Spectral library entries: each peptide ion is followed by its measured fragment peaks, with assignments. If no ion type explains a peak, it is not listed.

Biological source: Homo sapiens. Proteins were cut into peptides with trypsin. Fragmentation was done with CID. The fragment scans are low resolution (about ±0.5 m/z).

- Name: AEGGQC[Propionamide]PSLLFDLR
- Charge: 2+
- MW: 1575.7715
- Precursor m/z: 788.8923
288.4; 21 "y2"
403.4; 15 "y3"
550.4; 26 "y4"
551.5; 10 "y4+i"
600.5; 8 "b6-17"
617.4; 22 "b6"
618.5; 9 "b6+i"
660.7; 9 "y11^2"
663.6; 19 "y5"
664.6; 10 "y5+i"
680.2; 9 "y12-18^2"
689.2; 38 "y12^2"
780.3; 60 "p-18^2"
960.8; 100 "y8"
961.8; 61 "y8+i"
1027.7; 16 "b10"
1134.7; 48 "y9"
1135.7; 29 "y9+i"
1174.8; 14 "b11"
1289.8; 20 "b12"
1290.8; 11 "b12+i"
END
Estimated probability: 90%